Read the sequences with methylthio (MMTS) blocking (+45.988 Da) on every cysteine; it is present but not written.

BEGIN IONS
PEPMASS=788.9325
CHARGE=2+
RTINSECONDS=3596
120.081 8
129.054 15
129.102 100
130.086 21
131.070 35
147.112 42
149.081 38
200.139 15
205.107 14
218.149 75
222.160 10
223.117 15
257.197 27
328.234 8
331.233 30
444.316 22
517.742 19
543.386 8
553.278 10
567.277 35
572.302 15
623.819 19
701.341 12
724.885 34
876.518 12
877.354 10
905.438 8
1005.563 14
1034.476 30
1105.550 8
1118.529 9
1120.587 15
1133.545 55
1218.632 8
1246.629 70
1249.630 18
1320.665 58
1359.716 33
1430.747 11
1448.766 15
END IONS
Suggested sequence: KKAEDEGFEVLIAK
Reliability: 99%
Modified residues: none; Elemental formula: C71H117N17O23; Monoisotopic mass: 1575.8508 Da; Share of listed intensity explained: 85%; Bonds covered: 12 of 13; From protein: Dihydrolipoyl dehydrogenase (AXG93_369s1030, A0A176VSI1); Organism: Marchantia polymorpha; Observed mass: 1575.850 Da; Residues the ladder does not order: G7-F8
Peak labels: 129.102: y1-H2O, 218.149: y2, 1246.629: b11, 1320.665: y12, 1133.545: b10, 147.112: y1, 567.277: b10++, 724.885: y13++, 1359.716: b12, 1034.476: b9, 331.233: y3, 257.197: b2, 444.316: y4, 130.086: y1-NH3, 517.742: b9++, 623.819: b11++, 1249.630: y11, 200.139: y2-H2O, 1448.766: y13, 1120.587: y10, 572.302: b5, 1005.563: y9, 701.341: b6, 876.518: y8, 1430.747: b13, 905.438: b8, 1105.550: a10, 120.081: imm(F), 543.386: y5, 328.234: b3, 1218.632: a11

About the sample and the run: The sample comes from Marchantia polymorpha. Digest: trypsin. MS2 spectra: HCD, acquired on Orbitrap Exploris 480.